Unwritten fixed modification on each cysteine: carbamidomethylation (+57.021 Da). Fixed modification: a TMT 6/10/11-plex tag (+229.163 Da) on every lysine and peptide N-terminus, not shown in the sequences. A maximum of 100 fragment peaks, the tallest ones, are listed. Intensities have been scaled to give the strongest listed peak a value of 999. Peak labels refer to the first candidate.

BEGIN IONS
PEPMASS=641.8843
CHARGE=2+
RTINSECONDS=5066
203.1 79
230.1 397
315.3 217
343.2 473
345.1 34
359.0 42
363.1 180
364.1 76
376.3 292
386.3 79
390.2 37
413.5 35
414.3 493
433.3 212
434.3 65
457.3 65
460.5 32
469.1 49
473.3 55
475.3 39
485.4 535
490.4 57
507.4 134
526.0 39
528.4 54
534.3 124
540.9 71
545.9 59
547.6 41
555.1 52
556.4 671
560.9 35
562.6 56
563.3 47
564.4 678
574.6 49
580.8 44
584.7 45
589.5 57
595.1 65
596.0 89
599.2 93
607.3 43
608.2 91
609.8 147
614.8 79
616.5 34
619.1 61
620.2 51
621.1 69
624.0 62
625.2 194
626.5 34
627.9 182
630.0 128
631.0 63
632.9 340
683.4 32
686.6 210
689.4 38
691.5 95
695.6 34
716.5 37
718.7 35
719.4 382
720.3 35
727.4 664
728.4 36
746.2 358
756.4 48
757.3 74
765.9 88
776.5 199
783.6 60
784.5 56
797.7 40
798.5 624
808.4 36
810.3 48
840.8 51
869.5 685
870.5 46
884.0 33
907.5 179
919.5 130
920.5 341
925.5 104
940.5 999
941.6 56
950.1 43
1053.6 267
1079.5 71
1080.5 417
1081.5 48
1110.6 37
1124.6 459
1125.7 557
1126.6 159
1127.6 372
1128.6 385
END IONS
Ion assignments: y7 (940.5), y6 (869.5), y3 (564.4), b4 (556.4), y4 (727.4), y5 (798.5), b3 (485.4), b2 (414.3), b1 (343.2), b5 (719.4), precursor-H2O²⁺ (632.9), y1 (376.3), a1 (315.3), b6 (776.5), b7 (907.5), y2 (507.4), a5 (691.5), a2 (386.3), a3 (457.3), y2-NH3 (490.4), y7 M+1 (941.6), a4 (528.4), y6 M+1 (870.5), y4 M+1 (728.4), b5 M+1 (720.3)
Rank 1: LAAAYGMK
Confidence: 0.99
Modifications: only the fixed ones
Elemental formula: C53[13C]8H101N11[15N]2O14S
Explained intensity: 50%
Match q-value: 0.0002
Protein match: Ras-related protein Rab-39B (RAB39B, Q96DA2)
Organism: Homo sapiens
Precursor neutral mass: 1281.754 Da

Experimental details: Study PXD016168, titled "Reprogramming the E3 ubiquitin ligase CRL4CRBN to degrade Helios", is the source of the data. Sampled organism(s): Homo sapiens. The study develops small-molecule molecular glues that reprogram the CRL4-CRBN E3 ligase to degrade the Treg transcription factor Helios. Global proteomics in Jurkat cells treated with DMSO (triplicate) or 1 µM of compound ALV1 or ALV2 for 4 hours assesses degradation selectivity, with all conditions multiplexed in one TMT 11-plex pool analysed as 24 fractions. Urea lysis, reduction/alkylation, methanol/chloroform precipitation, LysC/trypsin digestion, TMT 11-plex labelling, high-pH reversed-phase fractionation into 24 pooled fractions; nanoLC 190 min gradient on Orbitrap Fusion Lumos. Conditions of this sample: run type: fraction series; strain: Jurkat; material: cells; health: T-cell acute lymphoblastic leukemia cell line; time: 4 hours; tmt channels: vehicle (DMSO) x3, ALV1 1 µM, ALV2 1 µM; fraction: 7. The enzyme used for digestion was trypsin. Run on Orbitrap Fusion Lumos, fragmented with CID. Fragment tolerance: 0.5 m/z.